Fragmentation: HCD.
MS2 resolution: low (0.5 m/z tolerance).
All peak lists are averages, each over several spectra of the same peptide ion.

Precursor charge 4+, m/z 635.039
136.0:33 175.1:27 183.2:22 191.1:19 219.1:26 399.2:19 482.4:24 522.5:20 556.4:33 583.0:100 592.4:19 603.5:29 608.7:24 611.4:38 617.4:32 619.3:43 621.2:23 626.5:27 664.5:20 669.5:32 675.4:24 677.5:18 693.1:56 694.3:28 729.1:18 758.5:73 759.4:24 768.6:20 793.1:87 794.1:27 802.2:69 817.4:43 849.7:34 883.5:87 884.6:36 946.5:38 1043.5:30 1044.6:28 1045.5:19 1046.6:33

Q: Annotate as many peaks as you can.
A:
175.1,y(1)
399.2,y(3)
675.4,y(5)
556.4,b(5)
669.5,b(6)
768.6,b(7)
883.5,b(8)
1046.6,b(9)
592.4,b(10)^2+
621.2,b(11)^2+
664.5,b(12)^2+
693.1,b(13)^2+
758.5,b(14)^2+
802.2,b(15)^2+
793.1,b(15)-18^2+
849.7,b(16)-18^2+
136.0,imm Y
884.6,b(8) isotope

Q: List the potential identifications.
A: RAQAELVDYHGSGMSIM[+15.9949]EM[+15.9949]SHR
Estimated confidence: 0.90

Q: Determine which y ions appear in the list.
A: y1, y3 and y5.

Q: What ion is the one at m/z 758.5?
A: m/z 758.5: b(14)^2+, the first 14 residues (RAQAELVDYHGSGM), charge 2+.